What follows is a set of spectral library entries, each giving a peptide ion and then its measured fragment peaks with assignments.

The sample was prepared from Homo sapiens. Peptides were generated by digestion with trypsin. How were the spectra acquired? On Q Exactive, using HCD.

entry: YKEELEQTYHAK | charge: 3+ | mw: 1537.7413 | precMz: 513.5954
m/z | I(rel) % | Ion
:--- | :--- | :---
876.430 | 6 | y7
859.436 | 5 | 
841.390 | 8 | 
748.407 | 7 | 
747.388 | 15 | y6
730.363 | 15 | y6-NH3
729.361 | 5 | 
712.358 | 7 | 
688.863 | 6 | 
688.353 | 7 | y11^2+
682.365 | 6 | 
663.341 | 8 | b5
648.325 | 5 | 
646.348 | 6 | 
643.311 | 6 | 
620.324 | 8 | 
619.330 | 23 | y5
618.293 | 5 | 
584.276 | 6 | b9-NH3^2+
550.281 | 5 | 
518.281 | 14 | y4
509.215 | 6 | 
508.280 | 5 | 
507.929 | 10 | 
507.607 | 12 | 
507.261 | 5 | 
505.286 | 8 | 
500.273 | 6 | 
495.264 | 5 | y8^2+
482.288 | 100 | 
480.940 | 7 | 
480.613 | 6 | 
468.767 | 9 | 
421.205 | 7 | b3
403.195 | 5 | b3-H2O
372.177 | 4 | 
365.687 | 11 | y6-NH3^2+
356.208 | 6 | 
355.214 | 13 | y3
354.171 | 5 | 
318.177 | 7 | 
299.159 | 4 | 
292.166 | 8 | b2
262.148 | 6 | 
259.095 | 8 | 
241.084 | 6 | 
231.102 | 5 | 
218.153 | 10 | y2
215.142 | 5 | 
212.154 | 7 | 
212.112 | 8 | 
209.104 | 6 | 
185.092 | 5 | 
181.103 | 6 | 
175.120 | 17 | 
147.114 | 15 | y1
136.077 | 54 | imm. Y
130.087 | 10 | y1-NH3
130.051 | 6 | 
129.104 | 85 | y1-H2O
129.069 | 5 | 
120.082 | 11 | 
116.072 | 6 | 
110.073 | 31 | imm. H
Confidence in the match: 99%